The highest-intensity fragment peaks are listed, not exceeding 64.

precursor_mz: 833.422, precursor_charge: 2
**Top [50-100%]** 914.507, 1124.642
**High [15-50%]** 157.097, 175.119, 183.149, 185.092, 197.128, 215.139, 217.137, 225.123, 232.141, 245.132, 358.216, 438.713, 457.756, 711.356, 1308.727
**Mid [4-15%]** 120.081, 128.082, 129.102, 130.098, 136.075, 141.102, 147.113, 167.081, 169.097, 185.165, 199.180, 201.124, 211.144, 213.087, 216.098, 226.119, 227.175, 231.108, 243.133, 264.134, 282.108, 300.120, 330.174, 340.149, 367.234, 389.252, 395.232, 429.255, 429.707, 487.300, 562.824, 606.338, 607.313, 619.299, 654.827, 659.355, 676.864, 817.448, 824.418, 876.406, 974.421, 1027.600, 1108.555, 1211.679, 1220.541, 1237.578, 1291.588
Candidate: MILAFVDEETREGR - high
Mods: none
Chemical formula: C71H116N20O24S
Theoretical neutral mass: 1664.8192 Da
Bonds covered: 6 of 13
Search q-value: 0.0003
Taxon: Caenorhabditis elegans
Measured neutral mass: 1664.829 Da
Stretches of unproven order: M1-I2, F5-D7, E8-E12
Interpreted peaks: 175.119 y1 | 232.141 y2 | 438.713 y7 2+ | 1237.578 y10 | 619.299 y10 2+ | 711.356 y12 2+ | 245.132 b2 | 358.216 b3 | 429.255 b4 | 429.707 y7-H2O 2+ | 974.421 y8-NH3 | 1291.588 y11-NH3 | 217.137 a2 | 824.418 prec-H2O 2+ | 120.081 imm F
Looks chimeric with: EIDPSPLPNNSITIR (2+, m/z 833.45): 243.133 b2 | 389.252 y3 | 817.448 y7 | 914.507 y8 | 1124.642 y10 | 1211.679 y11 | 1308.727 y12

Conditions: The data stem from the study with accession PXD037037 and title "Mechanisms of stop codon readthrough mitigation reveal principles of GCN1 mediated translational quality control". The study's record names Caenorhabditis elegans and Homo sapiens. The enzyme used for digestion was trypsin. Measured on Q Exactive HF (HCD).